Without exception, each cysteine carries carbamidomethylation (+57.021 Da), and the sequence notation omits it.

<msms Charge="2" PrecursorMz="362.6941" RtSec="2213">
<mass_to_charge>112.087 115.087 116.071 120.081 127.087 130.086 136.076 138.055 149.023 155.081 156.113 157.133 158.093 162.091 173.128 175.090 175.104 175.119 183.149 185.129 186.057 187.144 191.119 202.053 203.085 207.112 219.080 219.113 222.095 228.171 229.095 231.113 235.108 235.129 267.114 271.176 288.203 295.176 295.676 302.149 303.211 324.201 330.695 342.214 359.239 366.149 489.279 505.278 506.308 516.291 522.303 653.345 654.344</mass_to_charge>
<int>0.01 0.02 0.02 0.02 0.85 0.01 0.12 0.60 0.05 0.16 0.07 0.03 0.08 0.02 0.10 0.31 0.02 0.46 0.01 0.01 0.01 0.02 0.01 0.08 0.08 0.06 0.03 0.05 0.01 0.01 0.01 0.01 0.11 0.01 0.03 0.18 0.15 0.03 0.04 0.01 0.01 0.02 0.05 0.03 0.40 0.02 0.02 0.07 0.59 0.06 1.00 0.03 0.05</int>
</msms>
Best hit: AM[Oxidation]FALR
Certainty: confident, 99%
Mods: oxidation on M2
Elemental formula: C32H53N9O8S
Calculated mass: 723.3738 Da
Mass error: -0.2 ppm
Share of listed intensity explained: 36%
Protein match: Deoxyhypusine hydroxylase (DOHH, Q9BU89)
Position in protein: 178-183
Measured neutral mass: 723.374 Da
Marked peaks:
- 112.087: immonium R-NH3
- 120.081: immonium F
- 155.081: b2-CH4SO
- 158.093: y1-NH3
- 175.119: y1
- 219.080: b2
- 271.176: y2-NH3
- 288.203: y2
- 302.149: b3-CH4SO
- 330.695: p-CH4SO²⁺
- 342.214: y3-NH3
- 359.239: y3
- 366.149: b3
- 489.279: y4-NH3
- 506.308: y4
- 653.345: y5

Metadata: The sample analysed here came from Homo sapiens. Digestion: trypsin. Fragmentation: HCD.